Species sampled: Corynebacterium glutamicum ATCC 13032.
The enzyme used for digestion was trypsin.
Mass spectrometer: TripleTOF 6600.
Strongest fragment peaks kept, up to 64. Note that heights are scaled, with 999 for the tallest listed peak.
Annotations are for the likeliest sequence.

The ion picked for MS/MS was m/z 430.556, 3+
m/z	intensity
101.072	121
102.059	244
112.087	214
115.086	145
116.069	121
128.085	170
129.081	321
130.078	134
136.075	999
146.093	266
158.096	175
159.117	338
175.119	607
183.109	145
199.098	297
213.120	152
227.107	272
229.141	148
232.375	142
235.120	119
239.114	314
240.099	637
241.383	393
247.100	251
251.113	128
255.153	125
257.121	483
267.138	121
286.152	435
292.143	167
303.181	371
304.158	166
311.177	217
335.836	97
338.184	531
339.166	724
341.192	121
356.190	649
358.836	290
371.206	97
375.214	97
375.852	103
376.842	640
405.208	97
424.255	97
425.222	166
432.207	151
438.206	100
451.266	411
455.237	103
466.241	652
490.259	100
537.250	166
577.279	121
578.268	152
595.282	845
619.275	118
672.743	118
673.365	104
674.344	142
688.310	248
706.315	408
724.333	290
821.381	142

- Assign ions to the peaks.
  {"y1": 175.119, "y2": 303.181, "y3": 466.241, "y4": 595.282, "y5": 724.333, "y6": 821.381, "b2": 257.121, "b3": 356.190, "y2-NH3": 286.152, "y4-H2O": 577.279, "y4-NH3": 578.268, "y5-H2O": 706.315, "b2-H2O": 239.114, "b2-NH3": 240.099, "b3-H2O": 338.184, "b3-NH3": 339.166, "b4-H2O": 451.266, "a1": 101.072, "immonium R-NH3": 112.087, "immonium Y": 136.075}

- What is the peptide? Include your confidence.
  QQVLPEEYQR (confidence 99%)

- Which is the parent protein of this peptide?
  Quinolinate synthase (nadA, Q8NRI0), residues 22 to 31.